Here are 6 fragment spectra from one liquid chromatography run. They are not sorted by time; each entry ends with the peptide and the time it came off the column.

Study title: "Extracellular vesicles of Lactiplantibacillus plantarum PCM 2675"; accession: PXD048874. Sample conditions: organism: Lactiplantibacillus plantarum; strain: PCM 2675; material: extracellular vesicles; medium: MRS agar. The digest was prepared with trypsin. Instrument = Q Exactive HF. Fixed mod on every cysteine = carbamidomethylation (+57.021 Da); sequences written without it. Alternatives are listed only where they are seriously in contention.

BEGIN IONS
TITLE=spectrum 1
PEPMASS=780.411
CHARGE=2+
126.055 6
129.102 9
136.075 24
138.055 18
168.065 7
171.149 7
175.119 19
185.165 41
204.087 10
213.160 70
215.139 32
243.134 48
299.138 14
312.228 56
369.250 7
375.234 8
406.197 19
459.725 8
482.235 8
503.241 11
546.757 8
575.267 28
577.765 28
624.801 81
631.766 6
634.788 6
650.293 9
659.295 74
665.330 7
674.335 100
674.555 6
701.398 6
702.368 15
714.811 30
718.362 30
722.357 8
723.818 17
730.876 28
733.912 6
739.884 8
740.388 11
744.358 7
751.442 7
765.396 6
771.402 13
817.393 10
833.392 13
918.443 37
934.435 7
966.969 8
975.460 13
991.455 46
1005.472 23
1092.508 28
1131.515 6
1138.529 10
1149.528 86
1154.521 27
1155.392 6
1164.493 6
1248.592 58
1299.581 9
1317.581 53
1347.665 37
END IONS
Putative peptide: VIVVGSSHGGYETVR
Estimated probability: 99%
Labelled peaks:
| m/z | ion |
|---|---|
| 136.08 | imm Y |
| 175.12 | y1 |
| 185.17 | a2 |
| 213.16 | b2 |
| 312.23 | b3 |
| 369.25 | int. IVVG |
| 375.23 | y3 |
| 459.73 | y8 2+ |
| 503.24 | y9 2+ |
| 546.76 | y10 2+ |
| 575.27 | y11 2+ |
| 624.80 | y12 2+ |
| 665.33 | y13-H2O 2+ |
| 674.34 | y13 2+ |
| 730.88 | y14 2+ |
| 771.40 | p-H2O 2+ |
| 918.44 | y8 |
| 1005.47 | y9 |
| 1092.51 | y10 |
| 1131.52 | y11-H2O |
| 1149.53 | y11 |
| 1248.59 | y12 |
| 1347.67 | y13 |
tR = 37.8 min

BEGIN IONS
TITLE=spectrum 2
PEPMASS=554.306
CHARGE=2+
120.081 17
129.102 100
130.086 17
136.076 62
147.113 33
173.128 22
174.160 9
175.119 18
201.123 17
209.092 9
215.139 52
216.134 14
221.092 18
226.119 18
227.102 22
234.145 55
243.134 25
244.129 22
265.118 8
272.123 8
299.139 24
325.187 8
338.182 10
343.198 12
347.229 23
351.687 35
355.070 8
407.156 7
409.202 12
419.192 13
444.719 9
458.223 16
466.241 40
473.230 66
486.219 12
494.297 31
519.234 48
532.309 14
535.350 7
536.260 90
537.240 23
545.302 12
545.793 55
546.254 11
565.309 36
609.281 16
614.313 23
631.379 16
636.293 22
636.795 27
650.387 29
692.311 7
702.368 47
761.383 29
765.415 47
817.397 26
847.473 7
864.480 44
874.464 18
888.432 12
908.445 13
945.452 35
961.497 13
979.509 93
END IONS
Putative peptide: KDVDGVFLSK
Estimated probability: 99%
Labelled peaks:
| m/z | ion |
|---|---|
| 120.08 | imm F |
| 129.10 | y1-H2O |
| 130.09 | y1-NH3 |
| 147.11 | y1 |
| 216.13 | a2 |
| 226.12 | b2-H2O |
| 227.10 | b2-NH3 |
| 234.15 | y2 |
| 244.13 | b2 |
| 272.12 | int. VDG |
| 325.19 | b3-H2O |
| 343.20 | b3 |
| 347.23 | y3 |
| 419.19 | int. DGVF |
| 458.22 | b4 |
| 494.30 | y4 |
| 545.30 | p-H2O 2+ |
| 545.79 | p-NH3 2+ |
| 614.31 | b6 |
| 650.39 | y6 |
| 761.38 | b7 |
| 765.42 | y7 |
| 864.48 | y8 |
| 874.46 | b8 |
| 961.50 | b9 |
| 979.51 | y9 |
tR = 40.4 min

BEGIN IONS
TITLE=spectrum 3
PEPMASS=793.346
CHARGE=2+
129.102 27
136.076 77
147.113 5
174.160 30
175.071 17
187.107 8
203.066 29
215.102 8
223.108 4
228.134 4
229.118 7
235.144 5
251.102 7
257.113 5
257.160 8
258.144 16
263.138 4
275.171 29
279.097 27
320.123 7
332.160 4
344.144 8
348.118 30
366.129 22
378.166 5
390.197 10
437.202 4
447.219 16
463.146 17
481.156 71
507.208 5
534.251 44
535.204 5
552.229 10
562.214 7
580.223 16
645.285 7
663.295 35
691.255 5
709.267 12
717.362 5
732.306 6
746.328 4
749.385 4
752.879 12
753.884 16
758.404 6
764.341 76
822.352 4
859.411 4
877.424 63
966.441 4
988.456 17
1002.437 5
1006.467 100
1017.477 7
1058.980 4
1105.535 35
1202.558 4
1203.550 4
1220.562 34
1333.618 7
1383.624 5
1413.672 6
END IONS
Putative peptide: DSYDVELTESGDQK
Estimated probability: 99%
Labelled peaks:
| m/z | ion |
|---|---|
| 129.10 | y1-H2O |
| 136.08 | imm Y |
| 147.11 | y1 |
| 175.07 | a2 |
| 187.11 | int. DV-CO |
| 203.07 | b2 |
| 215.10 | int. DV |
| 223.11 | int. SY-CO |
| 229.12 | int. VE |
| 251.10 | int. SY |
| 257.16 | y2-H2O |
| 258.14 | y2-NH3 |
| 275.17 | y2 |
| 279.10 | int. YD |
| 344.14 | int. DVE |
| 348.12 | b3-H2O |
| 366.13 | b3 |
| 378.17 | int. YDV |
| 390.20 | y3 |
| 447.22 | y4 |
| 463.15 | b4-H2O |
| 481.16 | b4 |
| 507.21 | int. YDVE |
| 534.25 | y5 |
| 552.23 | a5 |
| 562.21 | b5-H2O |
| 580.22 | b5 |
| 645.29 | y6-H2O |
| 663.30 | y6 |
| 691.26 | b6-H2O |
| 709.27 | b6 |
| 746.33 | y7-H2O |
| 764.34 | y7 |
| 822.35 | b7 |
| 859.41 | y8-H2O |
| 877.42 | y8 |
| 988.46 | y9-H2O |
| 1006.47 | y9 |
| 1105.54 | y10 |
| 1202.56 | y11-H2O |
| 1220.56 | y11 |
| 1383.62 | y12 |
tR = 49.0 min

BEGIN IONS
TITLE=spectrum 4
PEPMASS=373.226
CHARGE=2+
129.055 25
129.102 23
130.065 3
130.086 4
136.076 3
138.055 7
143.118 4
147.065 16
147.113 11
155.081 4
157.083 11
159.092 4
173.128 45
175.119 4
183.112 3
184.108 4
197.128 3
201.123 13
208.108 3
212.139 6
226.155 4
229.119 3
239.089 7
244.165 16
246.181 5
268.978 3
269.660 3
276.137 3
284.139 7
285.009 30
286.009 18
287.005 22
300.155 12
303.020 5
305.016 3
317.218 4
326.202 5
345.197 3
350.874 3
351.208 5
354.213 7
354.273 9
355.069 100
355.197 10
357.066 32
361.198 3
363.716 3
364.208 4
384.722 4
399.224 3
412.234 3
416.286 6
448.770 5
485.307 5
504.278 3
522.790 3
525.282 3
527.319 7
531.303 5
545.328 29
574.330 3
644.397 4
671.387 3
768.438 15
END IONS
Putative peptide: TVEVAVK
Estimated probability: 99%
Labelled peaks:
| m/z | ion |
|---|---|
| 129.10 | y1-H2O |
| 130.09 | y1-NH3 |
| 147.11 | y1 |
| 173.13 | a2 |
| 183.11 | b2-H2O |
| 201.12 | b2 |
| 246.18 | y2 |
| 300.16 | int. EVA |
| 317.22 | y3 |
| 399.22 | int. VEVA |
| 416.29 | y4 |
| 527.32 | y5-H2O |
| 545.33 | y5 |
| 644.40 | y6 |
tR = 32.5 min

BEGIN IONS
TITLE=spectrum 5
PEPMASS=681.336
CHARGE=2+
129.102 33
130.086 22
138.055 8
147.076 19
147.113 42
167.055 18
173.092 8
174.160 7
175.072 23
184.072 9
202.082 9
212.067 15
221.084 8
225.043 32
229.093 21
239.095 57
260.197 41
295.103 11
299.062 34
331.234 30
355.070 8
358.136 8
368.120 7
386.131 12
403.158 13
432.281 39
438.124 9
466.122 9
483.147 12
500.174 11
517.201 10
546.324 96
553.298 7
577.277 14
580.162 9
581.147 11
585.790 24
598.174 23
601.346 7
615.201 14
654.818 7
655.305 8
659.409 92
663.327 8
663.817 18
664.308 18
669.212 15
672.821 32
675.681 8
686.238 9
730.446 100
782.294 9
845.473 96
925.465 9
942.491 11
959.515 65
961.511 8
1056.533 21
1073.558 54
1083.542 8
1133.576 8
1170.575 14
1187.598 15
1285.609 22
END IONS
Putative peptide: SSNNNDALNTALK
Estimated probability: 99%
Labelled peaks:
| m/z | ion |
|---|---|
| 129.10 | y1-H2O |
| 130.09 | y1-NH3 |
| 147.08 | a2 |
| 147.11 | y1 |
| 173.09 | int. TA |
| 175.07 | b2 |
| 184.07 | int. SN-H2O |
| 202.08 | int. SN |
| 229.09 | int. NN |
| 260.20 | y2 |
| 331.23 | y3 |
| 386.13 | b4-NH3 |
| 403.16 | b4 |
| 432.28 | y4 |
| 500.17 | b5-NH3 |
| 517.20 | b5 |
| 546.32 | y5 |
| 585.79 | y11-NH3 2+ |
| 615.20 | b6-NH3 |
| 659.41 | y6 |
| 672.82 | p-NH3 2+ |
| 686.24 | b7-NH3 |
| 730.45 | y7 |
| 845.47 | y8 |
| 942.49 | y9-NH3 |
| 959.52 | y9 |
| 1056.53 | y10-NH3 |
| 1073.56 | y10 |
| 1170.58 | y11-NH3 |
| 1187.60 | y11 |
tR = 38.4 min

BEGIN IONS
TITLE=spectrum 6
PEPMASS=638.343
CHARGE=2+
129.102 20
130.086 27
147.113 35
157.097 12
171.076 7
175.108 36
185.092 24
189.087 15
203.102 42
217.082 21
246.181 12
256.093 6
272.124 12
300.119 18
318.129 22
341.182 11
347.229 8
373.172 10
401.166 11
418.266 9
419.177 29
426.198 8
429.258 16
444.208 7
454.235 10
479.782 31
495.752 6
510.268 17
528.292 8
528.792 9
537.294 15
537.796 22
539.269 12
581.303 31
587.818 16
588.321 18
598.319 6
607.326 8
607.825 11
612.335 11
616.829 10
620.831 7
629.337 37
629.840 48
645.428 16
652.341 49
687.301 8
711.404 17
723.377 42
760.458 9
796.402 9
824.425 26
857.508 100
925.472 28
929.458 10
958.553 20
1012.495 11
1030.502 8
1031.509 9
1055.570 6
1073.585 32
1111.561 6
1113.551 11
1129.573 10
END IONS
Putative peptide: TTDTPDKVATVK
Estimated probability: 99%
Labelled peaks:
| m/z | ion |
|---|---|
| 129.10 | y1-H2O |
| 130.09 | y1-NH3 |
| 147.11 | y1 |
| 175.11 | a2 |
| 185.09 | b2-H2O |
| 189.09 | int. TD-CO |
| 203.10 | b2 |
| 217.08 | int. TD |
| 246.18 | y2 |
| 300.12 | b3-H2O |
| 318.13 | b3 |
| 341.18 | int. PDK |
| 347.23 | y3 |
| 401.17 | b4-H2O |
| 418.27 | y4 |
| 419.18 | b4 |
| 429.26 | y8 2+ |
| 479.78 | y9 2+ |
| 528.29 | y10-H2O 2+ |
| 528.79 | y10-H2O 2+ 13C |
| 537.29 | y10 2+ |
| 587.82 | y11 2+ |
| 588.32 | y11 2+ 13C |
| 612.34 | int. PDKVAT |
| 629.34 | p-H2O 2+ |
| 629.84 | p-H2O 2+ 13C |
| 645.43 | y6 |
| 760.46 | y7 |
| 857.51 | y8 |
| 929.46 | b9 |
| 958.55 | y9 |
| 1012.50 | b10-H2O |
| 1030.50 | b10 |
| 1031.51 | b10 13C |
| 1055.57 | y10-H2O |
| 1073.59 | y10 |
| 1111.56 | b11-H2O |
| 1129.57 | b11 |
tR = 30.0 min